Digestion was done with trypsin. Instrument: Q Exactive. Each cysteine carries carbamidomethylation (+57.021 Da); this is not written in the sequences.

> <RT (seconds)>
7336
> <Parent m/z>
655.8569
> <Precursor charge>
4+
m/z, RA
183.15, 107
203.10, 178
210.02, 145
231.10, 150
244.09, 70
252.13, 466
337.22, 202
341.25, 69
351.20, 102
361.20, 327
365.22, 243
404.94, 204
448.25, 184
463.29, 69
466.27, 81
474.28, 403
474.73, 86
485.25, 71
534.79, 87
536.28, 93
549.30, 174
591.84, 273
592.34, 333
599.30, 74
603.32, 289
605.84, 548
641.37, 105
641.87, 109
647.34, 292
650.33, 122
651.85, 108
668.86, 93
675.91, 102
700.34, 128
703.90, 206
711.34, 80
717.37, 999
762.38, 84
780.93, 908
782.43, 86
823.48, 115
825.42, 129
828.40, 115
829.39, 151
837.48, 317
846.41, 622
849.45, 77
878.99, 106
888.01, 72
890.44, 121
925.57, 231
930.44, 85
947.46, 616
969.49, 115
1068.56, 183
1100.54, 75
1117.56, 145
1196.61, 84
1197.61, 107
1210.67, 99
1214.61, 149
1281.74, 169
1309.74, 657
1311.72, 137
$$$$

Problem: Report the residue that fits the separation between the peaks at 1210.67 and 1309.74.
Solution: The two peaks differ by 99.07; this matches valine (V), residue mass 99.07.

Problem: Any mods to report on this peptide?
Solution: Nope.

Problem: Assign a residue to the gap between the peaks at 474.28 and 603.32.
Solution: Spacing 129.04 -> glutamate (E), residue mass 129.04.

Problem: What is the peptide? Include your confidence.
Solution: KIVHDYRQGIVPPGLTENELWR (99%)

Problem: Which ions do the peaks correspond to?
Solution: y(5) at 717.37 | b(14)++ at 780.93 | b(11) at 1309.74 | y(6) at 846.41 | y(7) at 947.46 | b(10)++ at 605.84 | internal PPG at 252.13 | y(3) at 474.28 | b(16)+++ at 592.34 | y(2) at 361.20 | b(15)++ at 837.48 | y(11)-H2O++ at 647.34 | y(4) at 603.32 | internal PPGL at 365.22 | b(12)++ at 703.90 | internal TE-CO at 203.10 | b(9)++ at 549.30 | a(11) at 1281.74 | y(6)-NH3 at 829.39 | internal TE at 231.10 | y(10) at 1214.61 | y(9) at 1117.56 | y(5)-NH3 at 700.34 | y(6)-H2O at 828.40 | y(10)-H2O iso1 at 1197.61 | b(16)-H2O++ at 878.99 | internal VPPG at 351.20 | b(10) at 1210.67 | y(7)-NH3 at 930.44 | y(10)-H2O at 1196.61 | internal PPGLT at 466.27 | y(9)-NH3 at 1100.54 | y(10)-NH3++ at 599.30 | b(16)++ at 888.01 | internal EN at 244.09 | b(3) at 341.25